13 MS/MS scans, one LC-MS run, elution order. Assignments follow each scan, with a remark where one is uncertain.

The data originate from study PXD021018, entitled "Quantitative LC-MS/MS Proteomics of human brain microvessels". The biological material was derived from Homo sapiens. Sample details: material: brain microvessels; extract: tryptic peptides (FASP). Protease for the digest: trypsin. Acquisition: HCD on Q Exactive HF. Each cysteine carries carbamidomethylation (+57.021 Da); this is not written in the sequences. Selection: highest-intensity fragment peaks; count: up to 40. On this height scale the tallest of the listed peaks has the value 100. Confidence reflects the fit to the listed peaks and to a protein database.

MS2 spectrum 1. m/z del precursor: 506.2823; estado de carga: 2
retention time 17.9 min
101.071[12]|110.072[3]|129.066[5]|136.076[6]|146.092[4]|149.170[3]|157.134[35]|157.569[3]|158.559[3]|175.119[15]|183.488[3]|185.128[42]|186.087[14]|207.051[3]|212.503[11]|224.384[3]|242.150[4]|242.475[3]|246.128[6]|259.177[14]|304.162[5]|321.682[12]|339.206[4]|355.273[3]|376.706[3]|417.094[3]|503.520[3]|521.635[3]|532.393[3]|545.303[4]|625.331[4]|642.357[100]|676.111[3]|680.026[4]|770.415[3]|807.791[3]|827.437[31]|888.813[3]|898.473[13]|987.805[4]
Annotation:
642.357  y5
185.128  b2
157.134  a2
827.437  y7
175.119  y1
186.087  GQ internal
898.473  y8
101.071  Q immonium
321.682  y5(2+)
129.066  AG internal
304.162  y2
625.331  y5-17
545.303  y4
242.150  b3
376.706  y6-18(2+)
770.415  y6
Peptide: LAGQPLQER, 99%
Mods: none; Monoisotopic mass: 1010.5509 Da; Bonds covered: 7 of 8; Source protein: Apolipoprotein E (APOE, P02649); Residues: 216-224

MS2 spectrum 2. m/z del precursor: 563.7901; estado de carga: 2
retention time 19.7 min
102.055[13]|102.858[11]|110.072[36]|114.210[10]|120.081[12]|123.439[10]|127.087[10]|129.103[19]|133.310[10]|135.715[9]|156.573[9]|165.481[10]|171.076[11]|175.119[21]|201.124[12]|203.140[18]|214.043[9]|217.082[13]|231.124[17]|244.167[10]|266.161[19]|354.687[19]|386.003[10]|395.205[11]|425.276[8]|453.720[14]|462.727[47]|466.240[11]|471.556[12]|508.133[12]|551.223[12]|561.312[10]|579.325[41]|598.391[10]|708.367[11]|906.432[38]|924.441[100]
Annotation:
924.441  b8
462.727  b8(2+)
579.325  b5
906.432  b8-18
110.072  H immonium
266.161  b2
354.687  b6(2+)
203.140  y2
453.720  b8-18(2+)
217.082  TD internal
102.055  E immonium
708.367  b6
395.205  b3
466.240  b4
561.312  b5-18
Peptide: KHEAIETDIA, 99%
Mods: none; Monoisotopic mass: 1125.5666 Da; Bonds covered: 6 of 9; Source protein: Spectrin beta chain, non-erythrocytic 1 (SPTBN1, Q01082); Residues: 463-472

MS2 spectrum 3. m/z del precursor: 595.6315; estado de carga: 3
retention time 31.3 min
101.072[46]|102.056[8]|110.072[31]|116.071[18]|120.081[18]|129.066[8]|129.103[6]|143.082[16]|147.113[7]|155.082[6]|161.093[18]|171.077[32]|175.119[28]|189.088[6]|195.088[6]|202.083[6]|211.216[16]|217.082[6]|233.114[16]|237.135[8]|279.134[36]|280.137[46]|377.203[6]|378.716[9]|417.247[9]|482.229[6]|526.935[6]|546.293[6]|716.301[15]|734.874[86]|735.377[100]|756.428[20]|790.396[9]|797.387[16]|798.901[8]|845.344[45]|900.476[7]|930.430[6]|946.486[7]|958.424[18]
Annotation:
735.377  y13(2+) isotope
734.874  y13(2+)
101.072  Q immonium
171.077  b2-18
175.119  y1
756.428  y6
161.093  a2
378.716  y6(2+)
790.396  y14-17(2+)
417.247  y3
798.901  y14(2+)
102.056  E immonium
900.476  y8
546.293  y4
189.088  b2
Peptide: STQPGREEGSPLELER, 90%
Mods: none; Monoisotopic mass: 1783.8701 Da; Bonds covered: 7 of 15; Source protein: Amino acid transporter heavy chain SLC3A2 (SLC3A2, P08195); Residues: 598-613

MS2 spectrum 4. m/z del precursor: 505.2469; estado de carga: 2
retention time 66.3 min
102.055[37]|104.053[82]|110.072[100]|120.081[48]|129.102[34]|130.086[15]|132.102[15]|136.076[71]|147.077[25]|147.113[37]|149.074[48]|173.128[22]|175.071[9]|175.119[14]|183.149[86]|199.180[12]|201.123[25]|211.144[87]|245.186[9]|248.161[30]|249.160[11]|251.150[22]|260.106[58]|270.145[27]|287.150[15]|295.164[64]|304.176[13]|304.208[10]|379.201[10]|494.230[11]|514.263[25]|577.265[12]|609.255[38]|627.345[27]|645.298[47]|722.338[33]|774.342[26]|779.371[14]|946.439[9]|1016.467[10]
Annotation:
104.053  M immonium
609.255  y5
147.113  y1
129.102  y1-18
722.338  y6
248.161  y2
270.145  b3-18
147.077  a2
130.086  y1-17
494.230  y4
379.201  y3
175.071  b2
Peptide: SSLLDDMTK, 99%
Mods: none; Monoisotopic mass: 1008.4798 Da; Bonds covered: 7 of 8; Source protein: Zyxin (ZYX, Q15942); Residues: 152-160

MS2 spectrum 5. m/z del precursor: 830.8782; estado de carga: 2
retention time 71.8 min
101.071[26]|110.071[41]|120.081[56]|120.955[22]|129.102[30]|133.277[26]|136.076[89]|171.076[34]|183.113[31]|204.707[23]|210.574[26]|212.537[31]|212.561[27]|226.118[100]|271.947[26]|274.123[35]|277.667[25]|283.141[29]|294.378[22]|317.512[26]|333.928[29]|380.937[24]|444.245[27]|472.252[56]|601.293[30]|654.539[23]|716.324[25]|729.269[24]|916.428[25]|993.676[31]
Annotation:
472.252  y4
274.123  b2
601.293  y5
716.324  y6
916.428  y8
Peptide: LCENLDSLDEPEAR, 90%
Mods: only the fixed ones; Monoisotopic mass: 1659.7410 Da; Bonds covered: 5 of 13; Source protein: AP-1 complex subunit beta-1 (AP1B1, Q10567); Residues: 432-445

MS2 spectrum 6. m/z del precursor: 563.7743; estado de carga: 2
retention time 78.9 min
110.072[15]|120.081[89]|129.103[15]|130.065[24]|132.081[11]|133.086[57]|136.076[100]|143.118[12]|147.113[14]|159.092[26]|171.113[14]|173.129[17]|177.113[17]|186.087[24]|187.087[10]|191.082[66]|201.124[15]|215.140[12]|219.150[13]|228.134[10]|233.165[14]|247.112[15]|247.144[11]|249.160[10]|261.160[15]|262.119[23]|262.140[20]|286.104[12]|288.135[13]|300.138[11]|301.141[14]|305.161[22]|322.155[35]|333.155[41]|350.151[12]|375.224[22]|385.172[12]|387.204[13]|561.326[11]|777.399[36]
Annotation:
136.076  Y immonium
777.399  y7
322.155  a2
159.092  W immonium
375.224  y3
262.140  y2
129.103  y1-18
147.113  y1
350.151  b2
561.326  y5
Peptide: YWTDSVLDK, 99%
Mods: none; Monoisotopic mass: 1125.5342 Da; Bonds covered: 5 of 8; Source protein: Nidogen-2 (NID2, Q14112); Residues: 1201-1209

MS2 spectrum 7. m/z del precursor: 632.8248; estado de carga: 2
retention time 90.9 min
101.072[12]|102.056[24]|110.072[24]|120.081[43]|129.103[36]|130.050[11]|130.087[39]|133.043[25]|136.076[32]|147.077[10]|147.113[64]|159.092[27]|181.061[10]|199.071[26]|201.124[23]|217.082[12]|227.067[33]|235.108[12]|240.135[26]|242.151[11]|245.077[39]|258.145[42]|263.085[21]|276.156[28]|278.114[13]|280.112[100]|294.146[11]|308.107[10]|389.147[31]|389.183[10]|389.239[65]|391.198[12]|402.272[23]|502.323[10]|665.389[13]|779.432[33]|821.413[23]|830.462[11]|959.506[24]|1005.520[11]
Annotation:
389.239  y3
147.113  y1
258.145  y2-18
130.087  y1-17
245.077  b2
129.103  y1-18
779.432  y6
227.067  b2-18
136.076  Y immonium
276.156  y2
102.056  a1
665.389  y5
278.114  NY internal
101.072  Q immonium
391.198  NYI internal
217.082  a2
242.151  LQ internal
502.323  y4
Peptide: EDLQNYILEK, 99%
Mods: none; Monoisotopic mass: 1263.6347 Da; Bonds covered: 7 of 9; Source protein: Thioredoxin-related transmembrane protein 4 (TMX4, Q9H1E5); Residues: 129-138

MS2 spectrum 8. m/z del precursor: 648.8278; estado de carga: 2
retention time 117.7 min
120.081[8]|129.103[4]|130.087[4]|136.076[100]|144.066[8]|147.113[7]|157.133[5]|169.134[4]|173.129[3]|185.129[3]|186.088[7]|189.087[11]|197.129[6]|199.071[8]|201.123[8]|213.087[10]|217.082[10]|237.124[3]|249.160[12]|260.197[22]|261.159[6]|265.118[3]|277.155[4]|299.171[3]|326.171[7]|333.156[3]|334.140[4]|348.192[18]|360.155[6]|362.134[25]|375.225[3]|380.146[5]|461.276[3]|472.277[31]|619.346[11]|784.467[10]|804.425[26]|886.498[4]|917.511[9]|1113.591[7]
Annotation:
136.076  Y immonium
472.277  y4
804.425  y7
362.134  b3-18
260.197  y2
249.160  YL-28 internal
189.087  a2
619.346  y5
213.087  PD internal
217.082  b2
917.511  y8
120.081  F immonium
199.071  b2-18
147.113  y1
186.088  GQ internal
326.171  PDI internal
360.155  FPD internal
380.146  b3
130.087  y1-17
129.103  y1-18
277.155  YL internal
237.124  TY-28 internal
333.156  GQF internal
299.171  LGQ internal
265.118  TY internal
375.225  y3
Peptide: DTYLGQFPDIK, 99%
Mods: none; Monoisotopic mass: 1295.6398 Da; Bonds covered: 8 of 10

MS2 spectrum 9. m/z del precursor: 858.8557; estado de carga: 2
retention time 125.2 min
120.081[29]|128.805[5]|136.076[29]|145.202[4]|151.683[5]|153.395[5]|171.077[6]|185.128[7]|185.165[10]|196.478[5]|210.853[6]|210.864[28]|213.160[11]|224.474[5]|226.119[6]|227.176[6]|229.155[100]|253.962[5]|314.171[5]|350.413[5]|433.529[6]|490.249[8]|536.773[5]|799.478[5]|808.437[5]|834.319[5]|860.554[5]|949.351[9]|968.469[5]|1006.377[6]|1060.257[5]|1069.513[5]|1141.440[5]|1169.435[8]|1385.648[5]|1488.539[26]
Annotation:
229.155  y2
120.081  F immonium
136.076  Y immonium
1488.539  b12
949.351  b7
1169.435  b9
1006.377  b8
1141.440  a9
834.319  b6
Peptide: RCELCDDGYFGDPL, 80%

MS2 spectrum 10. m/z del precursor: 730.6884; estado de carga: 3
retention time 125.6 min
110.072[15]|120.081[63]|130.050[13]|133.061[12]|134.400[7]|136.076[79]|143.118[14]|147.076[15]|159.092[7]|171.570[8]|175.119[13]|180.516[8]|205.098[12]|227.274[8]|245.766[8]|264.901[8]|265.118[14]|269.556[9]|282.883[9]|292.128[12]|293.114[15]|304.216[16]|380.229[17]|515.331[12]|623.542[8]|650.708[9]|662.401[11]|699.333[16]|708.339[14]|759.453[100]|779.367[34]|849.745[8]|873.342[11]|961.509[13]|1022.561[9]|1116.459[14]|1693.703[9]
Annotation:
759.453  y6
136.076  Y immonium
120.081  F immonium
380.229  y6(2+)
110.072  H immonium
1116.459  b11
961.509  y8
175.119  y1
515.331  y4
873.342  b8
662.401  y5
Peptide: SGYSPEHDVSGISDPFLQVR, 90%
Mods: none; Monoisotopic mass: 2189.0389 Da; Bonds covered: 7 of 19; Source protein: AP-1 complex subunit gamma-1 (AP1G1, O43747); Residues: 229-248

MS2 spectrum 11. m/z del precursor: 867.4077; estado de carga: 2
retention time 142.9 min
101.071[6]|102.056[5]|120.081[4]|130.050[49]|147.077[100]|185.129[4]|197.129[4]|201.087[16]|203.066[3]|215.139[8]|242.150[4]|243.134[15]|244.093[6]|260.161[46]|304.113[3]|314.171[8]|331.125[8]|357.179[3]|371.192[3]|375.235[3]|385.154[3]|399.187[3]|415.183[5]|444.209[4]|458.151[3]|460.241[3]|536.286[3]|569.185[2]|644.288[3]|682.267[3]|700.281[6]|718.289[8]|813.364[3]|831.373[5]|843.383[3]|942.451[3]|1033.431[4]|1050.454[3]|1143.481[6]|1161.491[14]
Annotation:
147.077  y1
130.050  y1-17
260.161  y2
201.087  AE internal
243.134  b2
1161.491  b11
215.139  a2
314.171  IAE internal
718.289  b7
331.125  SDQ internal
101.071  Q immonium
1143.481  b11-18
244.093  DQ internal
700.281  b7-18
831.373  b8
102.056  E immonium
415.183  b4
242.150  y2-18
444.209  LSDQ internal
1033.431  b10
185.129  IA internal
813.364  b8-18
304.113  DST internal
460.241  y4
371.192  y3-18
357.179  DQI internal
203.066  DS internal
Peptide: LEGDSTDLSDQIAELQ, 99%
Mods: none; Monoisotopic mass: 1732.8003 Da; Bonds covered: 9 of 15; Source protein: Myosin-9 (MYH9, P35579); Residues: 1053-1068

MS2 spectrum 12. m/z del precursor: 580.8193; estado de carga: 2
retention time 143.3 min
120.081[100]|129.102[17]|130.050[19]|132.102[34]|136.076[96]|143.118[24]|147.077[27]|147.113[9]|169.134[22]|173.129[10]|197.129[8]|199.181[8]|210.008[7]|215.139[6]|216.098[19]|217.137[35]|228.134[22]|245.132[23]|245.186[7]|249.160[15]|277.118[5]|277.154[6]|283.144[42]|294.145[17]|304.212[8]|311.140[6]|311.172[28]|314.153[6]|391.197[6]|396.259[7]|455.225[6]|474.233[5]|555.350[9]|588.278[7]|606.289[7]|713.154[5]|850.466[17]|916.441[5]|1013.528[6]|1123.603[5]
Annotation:
136.076  Y immonium
132.102  y1
311.172  NPV internal
228.134  GGL internal
249.160  a2
555.350  y6
606.289  b5
588.278  b5-18
245.186  y2
277.154  b2
391.197  b3
474.233  b4-18
Peptide: YLNTNPVGGLL, 90%
Mods: none; Monoisotopic mass: 1159.6237 Da; Bonds covered: 5 of 10; Source protein: Double-stranded RNA-specific adenosine deaminase (ADAR, P55265); Residues: 722-732

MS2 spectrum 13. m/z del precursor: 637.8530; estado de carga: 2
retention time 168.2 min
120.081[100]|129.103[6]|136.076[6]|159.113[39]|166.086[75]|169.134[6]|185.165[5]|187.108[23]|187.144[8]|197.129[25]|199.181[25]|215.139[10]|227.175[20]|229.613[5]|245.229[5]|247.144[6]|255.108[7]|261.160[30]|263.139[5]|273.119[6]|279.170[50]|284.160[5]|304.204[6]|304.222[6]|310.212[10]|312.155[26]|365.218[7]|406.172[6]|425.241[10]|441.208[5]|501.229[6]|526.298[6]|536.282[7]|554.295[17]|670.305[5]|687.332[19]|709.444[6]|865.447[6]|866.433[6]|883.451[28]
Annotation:
120.081  F immonium
166.086  y1
279.170  y2
159.113  a2
261.160  y2-18
883.451  b9
312.155  DPV internal
199.181  IL-28 internal
197.129  PV internal
187.108  b2
227.175  IL internal
687.332  b7
554.295  b6-18
310.212  PVI internal
425.241  IDPV internal
215.139  TI internal
187.144  TI-28 internal
255.108  GNT-18 internal
865.447  b9-18
169.134  PV-28 internal
273.119  GNT internal
866.433  b9-17
441.208  b5-18
670.305  b7-17
Peptide: SVGNTIDPVILF, 90%
Mods: none; Monoisotopic mass: 1273.6918 Da; Bonds covered: 5 of 11; Source protein: Microtubule-associated protein 1B (MAP1B, P46821); Residues: 401-412